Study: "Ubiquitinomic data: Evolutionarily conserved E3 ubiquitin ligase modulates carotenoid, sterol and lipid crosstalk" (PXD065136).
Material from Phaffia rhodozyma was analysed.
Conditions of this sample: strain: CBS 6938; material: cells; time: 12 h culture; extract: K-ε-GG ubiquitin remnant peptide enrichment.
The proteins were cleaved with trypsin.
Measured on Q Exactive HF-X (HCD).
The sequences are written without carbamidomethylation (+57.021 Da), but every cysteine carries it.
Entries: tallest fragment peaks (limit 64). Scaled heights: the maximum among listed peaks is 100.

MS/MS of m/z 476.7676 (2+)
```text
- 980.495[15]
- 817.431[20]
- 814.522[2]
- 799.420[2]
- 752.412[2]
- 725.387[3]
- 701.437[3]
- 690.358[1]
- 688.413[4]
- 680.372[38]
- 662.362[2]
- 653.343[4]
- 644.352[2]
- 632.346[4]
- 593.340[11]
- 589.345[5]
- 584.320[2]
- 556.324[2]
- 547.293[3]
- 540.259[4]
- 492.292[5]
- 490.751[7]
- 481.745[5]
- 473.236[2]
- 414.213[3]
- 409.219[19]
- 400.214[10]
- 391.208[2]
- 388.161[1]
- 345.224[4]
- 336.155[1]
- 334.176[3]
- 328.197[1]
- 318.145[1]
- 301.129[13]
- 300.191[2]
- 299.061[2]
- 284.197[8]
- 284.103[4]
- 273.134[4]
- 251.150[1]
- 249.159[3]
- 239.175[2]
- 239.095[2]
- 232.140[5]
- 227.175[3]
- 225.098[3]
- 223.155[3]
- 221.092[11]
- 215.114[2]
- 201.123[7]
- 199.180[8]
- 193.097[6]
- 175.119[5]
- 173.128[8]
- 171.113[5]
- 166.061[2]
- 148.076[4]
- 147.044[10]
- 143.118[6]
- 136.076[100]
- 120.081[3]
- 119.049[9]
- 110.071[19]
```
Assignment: SLVLFAM[Oxidation]R (highly likely)
Theoretical neutral mass: 951.5212 Da
Backbone bonds with an ion: 4 of 7
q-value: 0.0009
Organism: Phaffia rhodozyma
Observed mass: 951.521 Da
Order not shown by the fragments: S1-L2, F5-M7
Assignments:
m/z 173.128: a2
m/z 201.123: b2
m/z 175.119: y1
m/z 589.345: y5-CH4SO
m/z 540.259: y4
m/z 688.413: y6-CH4SO
m/z 653.343: y5
m/z 120.081: immonium F
m/z 752.412: y6
m/z 300.191: b3
Apparently also in the isolation window: YGLIYHSTFIGR [z=3] - b2 221.092, y2 232.140, b3 334.176, y3 345.224, y4 492.292, y5 593.340, y6 680.372, y7 817.431, y8 980.495